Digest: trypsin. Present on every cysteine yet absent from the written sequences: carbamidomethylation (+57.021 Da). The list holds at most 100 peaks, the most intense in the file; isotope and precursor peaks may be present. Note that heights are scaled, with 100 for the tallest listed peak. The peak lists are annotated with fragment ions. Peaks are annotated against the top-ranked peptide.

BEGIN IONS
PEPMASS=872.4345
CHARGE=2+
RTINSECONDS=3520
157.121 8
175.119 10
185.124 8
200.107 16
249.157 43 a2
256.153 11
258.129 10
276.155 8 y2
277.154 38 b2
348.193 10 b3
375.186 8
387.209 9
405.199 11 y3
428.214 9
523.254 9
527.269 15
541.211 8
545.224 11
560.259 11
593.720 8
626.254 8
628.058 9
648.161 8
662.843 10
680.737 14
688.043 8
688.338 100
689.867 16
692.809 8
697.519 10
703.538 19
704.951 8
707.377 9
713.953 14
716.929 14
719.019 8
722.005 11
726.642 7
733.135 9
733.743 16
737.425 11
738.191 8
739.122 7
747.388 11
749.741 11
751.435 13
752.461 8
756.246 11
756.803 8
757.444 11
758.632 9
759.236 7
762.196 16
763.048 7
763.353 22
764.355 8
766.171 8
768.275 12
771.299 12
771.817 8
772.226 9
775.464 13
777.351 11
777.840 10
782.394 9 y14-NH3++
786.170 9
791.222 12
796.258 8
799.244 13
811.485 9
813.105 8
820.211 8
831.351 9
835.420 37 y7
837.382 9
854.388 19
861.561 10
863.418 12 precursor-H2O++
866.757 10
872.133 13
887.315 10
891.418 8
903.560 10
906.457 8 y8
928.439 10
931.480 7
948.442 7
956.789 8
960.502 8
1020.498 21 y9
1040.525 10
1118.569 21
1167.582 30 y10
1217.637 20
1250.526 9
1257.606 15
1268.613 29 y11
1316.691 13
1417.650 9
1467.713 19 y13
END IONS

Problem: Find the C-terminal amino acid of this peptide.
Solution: K = lysine.

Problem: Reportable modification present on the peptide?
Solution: None to report.

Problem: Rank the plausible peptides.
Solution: YLAQTFNAFPSVEEK (confidence 0.99)

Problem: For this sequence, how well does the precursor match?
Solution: theoretical_mz=872.4331; error=+1.7 ppm.